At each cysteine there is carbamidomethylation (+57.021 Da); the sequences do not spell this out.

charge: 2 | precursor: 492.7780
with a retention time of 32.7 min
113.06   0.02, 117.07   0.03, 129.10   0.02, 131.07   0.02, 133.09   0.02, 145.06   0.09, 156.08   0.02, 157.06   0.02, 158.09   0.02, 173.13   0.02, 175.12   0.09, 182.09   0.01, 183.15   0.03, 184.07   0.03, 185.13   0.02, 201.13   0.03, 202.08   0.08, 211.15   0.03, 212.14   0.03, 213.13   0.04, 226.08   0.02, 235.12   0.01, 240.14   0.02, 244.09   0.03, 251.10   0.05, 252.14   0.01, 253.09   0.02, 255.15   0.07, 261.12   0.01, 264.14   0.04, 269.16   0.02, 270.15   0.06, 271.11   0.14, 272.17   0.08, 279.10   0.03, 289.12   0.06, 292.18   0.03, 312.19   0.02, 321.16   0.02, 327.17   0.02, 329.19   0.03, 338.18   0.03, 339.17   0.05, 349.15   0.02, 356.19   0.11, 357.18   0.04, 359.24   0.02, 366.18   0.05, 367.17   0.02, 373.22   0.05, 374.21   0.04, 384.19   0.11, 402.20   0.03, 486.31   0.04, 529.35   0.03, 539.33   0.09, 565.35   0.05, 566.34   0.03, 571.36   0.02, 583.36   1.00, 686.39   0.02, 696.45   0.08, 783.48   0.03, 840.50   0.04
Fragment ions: 117.07 a2+ | 145.06 b2+ | 158.09 y1-NH3+ | 173.13 SL-CO internal | 175.12 y1+ | 183.15 LP-CO internal | 184.07 b3-H2O+ | 201.13 SL internal | 202.08 b3+ | 211.15 LP internal | 255.15 y2-NH3+ | 261.12 a4+ | 271.11 b4-H2O+ | 272.17 y2+ | 289.12 b4+ | 292.18 y5++ | 312.19 PLT internal | 356.19 y3-NH3+ | 373.22 y3+ | 374.21 a5+ | 384.19 b5-H2O+ | 402.20 b5+ | 486.31 y4+ | 565.35 y5-H2O+ | 566.34 y5-NH3+ | 583.36 y5+ | 696.45 y6+ | 783.48 y7+ | 840.50 y8+
Best candidate: SGGSLPLTPR
ID confidence: 0.99
Modifications: none | Molecular formula: C42H73N13O14 | Calculated monoisotopic mass: 983.5400 Da | Mass error: +1.5 ppm | Explained intensity: 71% | Taxon: Homo sapiens | Neutral mass: 983.541 Da | Order not fixed by the main ion series: S1-G2

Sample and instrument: Biological source: Homo sapiens. Note that fragmentation was by HCD.